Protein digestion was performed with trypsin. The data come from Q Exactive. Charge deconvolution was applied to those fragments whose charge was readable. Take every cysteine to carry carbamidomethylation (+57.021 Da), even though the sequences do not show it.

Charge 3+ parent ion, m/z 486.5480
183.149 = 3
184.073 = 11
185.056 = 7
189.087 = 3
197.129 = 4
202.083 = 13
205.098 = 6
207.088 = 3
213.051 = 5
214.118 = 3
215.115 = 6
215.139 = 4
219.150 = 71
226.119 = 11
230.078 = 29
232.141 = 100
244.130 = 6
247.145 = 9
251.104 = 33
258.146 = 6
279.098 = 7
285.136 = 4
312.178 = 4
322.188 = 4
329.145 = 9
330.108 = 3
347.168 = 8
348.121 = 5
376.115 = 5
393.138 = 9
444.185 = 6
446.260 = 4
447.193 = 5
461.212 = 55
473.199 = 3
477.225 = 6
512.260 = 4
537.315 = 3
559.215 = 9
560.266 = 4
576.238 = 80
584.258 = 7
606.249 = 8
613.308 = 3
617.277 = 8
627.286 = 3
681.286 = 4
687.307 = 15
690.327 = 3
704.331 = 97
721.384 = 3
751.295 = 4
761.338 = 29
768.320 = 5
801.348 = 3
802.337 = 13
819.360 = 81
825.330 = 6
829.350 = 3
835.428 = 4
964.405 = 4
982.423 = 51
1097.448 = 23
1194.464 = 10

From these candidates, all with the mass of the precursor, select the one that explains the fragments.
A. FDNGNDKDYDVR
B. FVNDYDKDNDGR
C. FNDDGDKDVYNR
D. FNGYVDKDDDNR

B - FVNDYDKDNDGR.

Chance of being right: 99%
Identified fragments: 202.08 -> internal ND-CO | 214.12 -> internal VN | 215.12 -> y2-NH3 | 219.15 -> a2 | 230.08 -> internal ND | 232.14 -> y2 | 244.13 -> internal DK | 247.15 -> b2 | 251.10 -> internal DY-CO | 279.10 -> internal DY | 329.15 -> internal VND | 347.17 -> y3 | 393.14 -> internal NDY | 444.19 -> y4-NH3 | 461.21 -> y4 | 473.20 -> internal DKDN | 559.22 -> y5-NH3 | 576.24 -> y5 | 606.25 -> y10^2 | 687.31 -> y6-NH3 | 704.33 -> y6 | 801.35 -> y7-H2O | 802.34 -> y7-NH3 | 819.36 -> y7 | 964.41 -> y8-H2O | 982.42 -> y8 | 1097.45 -> y9 | 1194.46 -> y10-NH3